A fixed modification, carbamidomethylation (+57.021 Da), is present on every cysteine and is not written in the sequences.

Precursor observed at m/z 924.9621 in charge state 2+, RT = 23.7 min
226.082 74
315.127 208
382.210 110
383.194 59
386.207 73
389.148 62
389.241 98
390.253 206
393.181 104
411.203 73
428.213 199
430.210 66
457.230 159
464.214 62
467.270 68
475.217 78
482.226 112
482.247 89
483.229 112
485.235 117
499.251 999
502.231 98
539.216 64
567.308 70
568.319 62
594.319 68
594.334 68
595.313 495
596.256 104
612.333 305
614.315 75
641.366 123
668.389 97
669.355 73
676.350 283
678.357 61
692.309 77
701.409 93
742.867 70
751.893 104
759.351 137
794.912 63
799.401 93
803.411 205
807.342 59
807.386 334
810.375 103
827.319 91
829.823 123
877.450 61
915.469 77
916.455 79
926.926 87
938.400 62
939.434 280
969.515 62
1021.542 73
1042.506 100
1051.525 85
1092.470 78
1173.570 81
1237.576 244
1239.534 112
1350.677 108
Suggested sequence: ENALAIGELMMGTEEIK - 90%
Modifications: none | Molecular formula: C78H133N19O28S2 | Share of listed intensity explained: 51% | Bond coverage: 10 of 16 | Protein: Translation machinery-associated protein 20 (TMA20, P89886) | Residues: 141-157 | Organism: Saccharomyces cerevisiae | Precursor neutral mass: 1847.910 Da
Assigned peaks: 226.082 = b2-H2O, 315.127 = b3, 389.241 = y3, 428.213 = b4, 482.226 = b5-NH3, 499.251 = b5, 594.319 = b6-H2O, 595.313 = b6-NH3, 612.333 = b6, 669.355 = b7, 676.350 = y6, 794.912 = y15-NH3++, 803.411 = y15++, 807.386 = y7, 916.455 = p-NH3++, 1042.506 = b10, 1051.525 = y9, 1173.570 = b11, 1237.576 = y11, 1350.677 = y12

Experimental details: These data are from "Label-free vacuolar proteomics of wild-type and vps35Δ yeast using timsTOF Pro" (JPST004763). The biological material was derived from Saccharomyces cerevisiae. Vacuoles were isolated from wild-type and vps35 deletion Saccharomyces cerevisiae grown to stationary phase and analysed by label-free proteomics. The aim was to identify retromer cargoes that accumulate in vacuoles when the retromer subunit Vps35 is missing. Experimental condition: strain: BY4741; material: isolated vacuoles; genotype: vps35 deletion; time: stationary phase. For digestion, trypsin was used. Mass spectrometer: timsTOF Pro.